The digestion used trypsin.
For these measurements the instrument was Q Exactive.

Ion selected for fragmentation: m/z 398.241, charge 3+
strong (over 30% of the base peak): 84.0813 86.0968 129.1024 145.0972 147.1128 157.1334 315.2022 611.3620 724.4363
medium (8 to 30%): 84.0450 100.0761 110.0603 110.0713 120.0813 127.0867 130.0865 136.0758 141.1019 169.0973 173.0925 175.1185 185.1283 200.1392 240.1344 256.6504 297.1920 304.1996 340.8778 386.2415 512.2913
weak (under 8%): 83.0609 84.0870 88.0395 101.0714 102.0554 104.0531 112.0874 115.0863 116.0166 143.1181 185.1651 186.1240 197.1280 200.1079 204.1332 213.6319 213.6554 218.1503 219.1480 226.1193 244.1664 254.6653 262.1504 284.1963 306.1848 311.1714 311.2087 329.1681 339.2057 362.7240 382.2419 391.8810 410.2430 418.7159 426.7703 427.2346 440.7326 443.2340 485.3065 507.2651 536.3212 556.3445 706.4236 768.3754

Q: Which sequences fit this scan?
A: ATPAKPAAVAPAK
ID confidence: secure

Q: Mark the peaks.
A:
- 84.0813: K-NH3 immonium
- 129.1024: y1-H2O
- 130.0865: y1-NH3
- 145.0972: a2
- 147.1128: y1
- 173.0925: b2
- 200.1392: y2-H2O
- 218.1503: y2
- 240.1344: internal PAA
- 297.1920: y3-H2O
- 315.2022: y3
- 339.2057: internal PAAV
- 340.8778: y11³⁺
- 362.7240: y8²⁺
- 386.2415: y4
- 410.2430: internal PAAVA
- 426.7703: y9²⁺
- 485.3065: y5
- 536.3212: internal PAKPAA
- 556.3445: y6
- 724.4363: y8